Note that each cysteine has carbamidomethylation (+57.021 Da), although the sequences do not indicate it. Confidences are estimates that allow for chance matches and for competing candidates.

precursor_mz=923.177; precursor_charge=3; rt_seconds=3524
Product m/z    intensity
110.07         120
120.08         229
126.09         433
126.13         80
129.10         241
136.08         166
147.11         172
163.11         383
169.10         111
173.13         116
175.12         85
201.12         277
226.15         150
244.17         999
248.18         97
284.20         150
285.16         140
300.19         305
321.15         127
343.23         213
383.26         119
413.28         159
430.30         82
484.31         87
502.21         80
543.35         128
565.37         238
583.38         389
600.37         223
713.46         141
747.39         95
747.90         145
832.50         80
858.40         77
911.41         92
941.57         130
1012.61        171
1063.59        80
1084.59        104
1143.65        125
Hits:
- TVVLK[Acetyl]PSDTTPASTALMADIIGSIVPK: 99%
Modifications: acetylation on K5 | Molecular formula: C123H211N29O40S | Bond coverage: 14 of 26 | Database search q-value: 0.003 | Protein: Aldehyde dehydrogenase (SCO5657, O86742) | Protein positions: 174-200 | Neutral mass: 2766.509 Da | Termini: one end was not made by the enzyme
Peaks accounted for:
y1 +K	147.11
y2 +P	244.17
y3 +V	343.23
y5 +SI	543.35
y6 +G	600.37
y7 +I	713.46
y9 +DI	941.57
y10 +A	1012.61
y11 +M	1143.65
b2 +TV	201.12
b3 +V	300.19
b4 +L	413.28
b5 +K[Acetyl]	583.38
b10	1084.59
y1-H2O	129.10
y2-H2O	226.15
b5-H2O	565.37
b15-H2O(2+)	747.39
b15-NH3(2+)	747.90
a2	173.13
internal-PA	169.10
internal-LK[Acetyl]	284.20
internal-VLK[Acetyl]	383.26
internal-PSDTT	502.21
Imm-K(ac)-NH3	126.09

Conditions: Biological source: Streptomyces coelicolor. The sample: strain: M145; material: mycelium cells; medium: TSB with 50 mM glucose; time: log phase, 2 days. Enzyme: trypsin. Precursors were fragmented using HCD; instrument: Q Exactive HF-X.